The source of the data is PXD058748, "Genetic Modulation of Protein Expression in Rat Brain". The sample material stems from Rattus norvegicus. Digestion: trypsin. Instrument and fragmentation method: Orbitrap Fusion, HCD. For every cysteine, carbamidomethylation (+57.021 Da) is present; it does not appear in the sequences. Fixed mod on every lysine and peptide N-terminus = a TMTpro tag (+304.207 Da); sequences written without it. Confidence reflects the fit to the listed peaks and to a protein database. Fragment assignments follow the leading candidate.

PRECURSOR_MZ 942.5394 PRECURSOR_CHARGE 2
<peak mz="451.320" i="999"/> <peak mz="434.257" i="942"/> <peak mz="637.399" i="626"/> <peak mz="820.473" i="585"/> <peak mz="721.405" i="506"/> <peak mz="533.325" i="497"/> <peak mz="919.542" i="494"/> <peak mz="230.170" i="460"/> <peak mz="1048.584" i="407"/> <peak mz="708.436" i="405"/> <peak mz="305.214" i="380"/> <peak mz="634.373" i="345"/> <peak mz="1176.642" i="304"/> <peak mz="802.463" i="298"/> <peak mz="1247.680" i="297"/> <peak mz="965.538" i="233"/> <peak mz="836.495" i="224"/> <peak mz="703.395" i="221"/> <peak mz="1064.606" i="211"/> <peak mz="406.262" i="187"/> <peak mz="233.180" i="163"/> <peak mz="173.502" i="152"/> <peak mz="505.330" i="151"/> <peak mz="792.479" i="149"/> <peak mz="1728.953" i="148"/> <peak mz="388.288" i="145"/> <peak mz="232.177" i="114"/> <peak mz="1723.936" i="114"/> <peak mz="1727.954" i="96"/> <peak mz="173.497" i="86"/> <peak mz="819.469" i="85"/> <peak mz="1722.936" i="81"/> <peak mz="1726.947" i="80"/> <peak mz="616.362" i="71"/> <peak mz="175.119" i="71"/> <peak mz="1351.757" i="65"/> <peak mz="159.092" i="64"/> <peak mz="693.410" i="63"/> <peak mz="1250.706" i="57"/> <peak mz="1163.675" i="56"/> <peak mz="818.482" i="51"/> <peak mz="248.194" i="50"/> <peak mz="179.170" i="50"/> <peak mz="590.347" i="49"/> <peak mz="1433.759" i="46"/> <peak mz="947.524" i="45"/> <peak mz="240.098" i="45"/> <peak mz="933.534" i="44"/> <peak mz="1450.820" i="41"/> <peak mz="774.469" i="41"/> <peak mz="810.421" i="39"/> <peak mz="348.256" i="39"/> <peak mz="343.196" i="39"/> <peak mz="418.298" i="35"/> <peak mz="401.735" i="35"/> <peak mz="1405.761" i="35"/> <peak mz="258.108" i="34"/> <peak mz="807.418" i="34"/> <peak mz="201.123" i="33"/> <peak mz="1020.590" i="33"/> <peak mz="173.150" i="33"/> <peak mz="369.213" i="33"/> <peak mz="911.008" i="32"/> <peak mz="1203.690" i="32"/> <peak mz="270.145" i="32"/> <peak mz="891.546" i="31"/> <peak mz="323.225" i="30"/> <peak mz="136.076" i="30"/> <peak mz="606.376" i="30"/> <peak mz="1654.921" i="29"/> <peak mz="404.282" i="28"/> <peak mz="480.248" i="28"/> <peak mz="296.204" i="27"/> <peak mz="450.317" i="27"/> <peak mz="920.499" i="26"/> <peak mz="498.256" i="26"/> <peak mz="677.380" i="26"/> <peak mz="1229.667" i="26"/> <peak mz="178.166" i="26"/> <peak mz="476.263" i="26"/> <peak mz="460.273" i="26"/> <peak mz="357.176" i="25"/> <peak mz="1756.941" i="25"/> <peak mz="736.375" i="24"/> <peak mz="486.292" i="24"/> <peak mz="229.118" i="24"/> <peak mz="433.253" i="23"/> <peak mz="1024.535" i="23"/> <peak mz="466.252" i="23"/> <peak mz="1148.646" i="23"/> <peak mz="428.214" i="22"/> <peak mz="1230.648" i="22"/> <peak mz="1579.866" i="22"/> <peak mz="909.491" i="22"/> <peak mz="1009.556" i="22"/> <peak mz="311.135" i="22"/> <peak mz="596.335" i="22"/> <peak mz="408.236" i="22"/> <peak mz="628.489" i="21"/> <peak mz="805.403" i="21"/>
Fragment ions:
  451.320 y1 +K
  637.399 y2 +W
  708.436 y3 +A
  836.495 y4 +Q
  965.538 y5 +E
  1064.606 y6 +V
  1163.675 y7 +V
  1250.706 y8 +S
  1351.757 y9 +T
  1450.820 y10 +V
  434.257 b1 +E
  533.325 b2 +V
  634.373 b3 +T
  721.405 b4 +S
  820.473 b5 +V
  919.542 b6 +V
  1048.584 b7 +E
  1176.642 b8 +Q
  1247.680 b9 +A
  1433.759 b10 +W
  818.482 y4-H2O
  819.469 y4-NH3
  947.524 y5-H2O
  616.362 b3-H2O
  703.395 b4-H2O
  802.463 b5-H2O
  1229.667 b9-H2O
  1230.648 b9-NH3
  406.262 a1
  505.330 a2
  606.376 a3
  693.410 a4
  792.479 a5
  891.546 a6
  1020.590 a7
  1148.646 a8
  1405.761 a10
  933.534 precursor-H2O 2+
  201.123 internal VT
  229.118 internal VE
  240.098 internal EQ-H2O
  258.108 internal EQ
  357.176 internal VEQ
  428.214 internal VEQA
  159.092 W immonium
  305.214 cleaved tag
Sequences that fit:
  EVTSVVEQAWK | 0.99
PTMs: only the fixed ones
Chemical formula: C73[13C]14H140N16[15N]4O25
Theoretical neutral mass: 1883.0650 Da
Error: -0.4 ppm
Bond coverage: 10 of 10
Source protein: Sacsin (Sacs, D4A1D3)
Protein's organism: Rattus norvegicus
Precursor neutral mass: 1883.064 Da
Residues the ladder does not order: none